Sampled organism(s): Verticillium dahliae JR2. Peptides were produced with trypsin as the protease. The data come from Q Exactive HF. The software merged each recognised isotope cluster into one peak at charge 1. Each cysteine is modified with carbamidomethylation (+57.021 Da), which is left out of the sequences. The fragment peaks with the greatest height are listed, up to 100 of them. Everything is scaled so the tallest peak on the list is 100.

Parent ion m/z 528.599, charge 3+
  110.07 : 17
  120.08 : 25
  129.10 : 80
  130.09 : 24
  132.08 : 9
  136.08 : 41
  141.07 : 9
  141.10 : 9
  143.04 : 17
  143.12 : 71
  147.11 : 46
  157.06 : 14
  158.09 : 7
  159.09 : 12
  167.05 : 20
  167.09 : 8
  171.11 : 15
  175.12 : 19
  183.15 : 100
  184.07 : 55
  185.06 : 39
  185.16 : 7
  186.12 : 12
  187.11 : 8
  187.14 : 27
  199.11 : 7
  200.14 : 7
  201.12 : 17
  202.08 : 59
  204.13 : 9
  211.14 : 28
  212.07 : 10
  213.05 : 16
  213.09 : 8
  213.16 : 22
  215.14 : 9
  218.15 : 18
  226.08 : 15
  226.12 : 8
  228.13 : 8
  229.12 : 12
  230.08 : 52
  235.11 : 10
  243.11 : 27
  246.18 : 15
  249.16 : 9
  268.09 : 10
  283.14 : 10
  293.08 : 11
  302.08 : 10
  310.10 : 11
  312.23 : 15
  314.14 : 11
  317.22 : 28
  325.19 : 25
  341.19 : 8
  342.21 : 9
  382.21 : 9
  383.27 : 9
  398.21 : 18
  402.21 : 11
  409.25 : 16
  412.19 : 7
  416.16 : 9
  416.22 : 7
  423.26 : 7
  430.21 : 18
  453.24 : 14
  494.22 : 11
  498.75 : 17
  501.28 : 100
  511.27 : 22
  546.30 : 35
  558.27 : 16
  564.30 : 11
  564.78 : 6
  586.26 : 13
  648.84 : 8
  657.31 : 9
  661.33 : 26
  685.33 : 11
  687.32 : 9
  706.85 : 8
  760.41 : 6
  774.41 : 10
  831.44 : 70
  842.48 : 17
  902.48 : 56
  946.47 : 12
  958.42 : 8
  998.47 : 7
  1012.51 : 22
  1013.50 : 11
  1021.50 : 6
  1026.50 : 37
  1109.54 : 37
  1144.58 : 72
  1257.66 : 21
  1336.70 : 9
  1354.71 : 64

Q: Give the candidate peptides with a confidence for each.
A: NDPINQAGIDHYVK
Confidence: secure, 99%

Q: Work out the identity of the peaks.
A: {"110.07": "imm(H)", "129.10": "y1-H2O", "130.09": "y1-NH3", "136.08": "imm(Y)", "147.11": "y1", "202.08": "a2", "212.07": "b2-H2O", "213.05": "b2-NH3", "230.08": "b2", "246.18": "y2", "310.10": "b3-NH3", "314.14": "internal NQA", "325.19": "internal PIN", "409.25": "y3", "416.16": "internal DHY", "416.22": "y7++", "453.24": "internal PINQ", "546.30": "y4", "661.33": "y5", "774.41": "y6", "831.44": "y7", "902.48": "y8", "1013.50": "y9-NH3", "1144.58": "y10", "1257.66": "y11", "1336.70": "y12-H2O", "1354.71": "y12"}

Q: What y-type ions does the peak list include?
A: y1, y2, y3, y4, y5, y6, y7, y8, y10, y11 and y12.

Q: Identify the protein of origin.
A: beta-glucosidase (BJF96_g4595, A0A2J8ER79), residues 89 to 102.